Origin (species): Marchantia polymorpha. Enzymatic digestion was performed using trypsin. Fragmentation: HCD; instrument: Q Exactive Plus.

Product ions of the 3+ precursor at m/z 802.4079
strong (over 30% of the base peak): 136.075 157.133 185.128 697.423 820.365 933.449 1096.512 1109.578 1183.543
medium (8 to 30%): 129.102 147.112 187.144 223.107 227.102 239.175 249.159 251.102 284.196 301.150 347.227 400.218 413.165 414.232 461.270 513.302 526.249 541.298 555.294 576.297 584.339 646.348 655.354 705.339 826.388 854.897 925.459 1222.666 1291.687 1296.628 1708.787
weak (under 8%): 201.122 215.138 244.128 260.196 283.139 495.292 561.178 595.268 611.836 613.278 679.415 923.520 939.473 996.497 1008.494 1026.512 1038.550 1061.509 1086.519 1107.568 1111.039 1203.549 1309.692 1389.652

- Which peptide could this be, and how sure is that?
  IAVGDKIPEGELSYIDEDNSLK [almost certain]

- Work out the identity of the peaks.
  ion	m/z
y1-18	129.102
Y immonium	136.075
y1	147.112
a2	157.133
b2	185.128
internal-LS	201.122
internal-SY-28	223.107
internal-PE	227.102
internal-DK	244.128
internal-SY	251.102
y2	260.196
b3	284.196
internal-GDK	301.150
y3	347.227
internal-VGDK	400.218
internal-PEGE	413.165
internal-GDKI	414.232
y4	461.270
internal-PEGEL	526.249
b11(2+)	555.294
y5	576.297
b6	584.339
b12(2+)	611.836
internal-PEGELS	613.278
b13-18(2+)	646.348
b13(2+)	655.354
b7-18	679.415
b7	697.423
y6	705.339
y7	820.365
y15(2+)	854.897
b9	923.520
y8	933.449
y19(2+)	1061.509
y9	1096.512
b11	1109.578
y20(2+)	1111.039
y10	1183.543
b12	1222.666
b13-18	1291.687
y11	1296.628
b13	1309.692
y15	1708.787

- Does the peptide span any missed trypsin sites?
  Uncut after K6; total 1.

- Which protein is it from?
  Glutaredoxin-dependent peroxiredoxin (AXG93_221s1030, A0A176VNN0), residues 29 to 50 (not unique: other genes encoding it, 1).

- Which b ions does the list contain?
  b2, b3, b6, b7, b9, b11, b12 and b13.

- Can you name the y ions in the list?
  y1, y2, y3, y4, y5, y6, y7, y8, y9, y10, y11, y15, y19 and y20.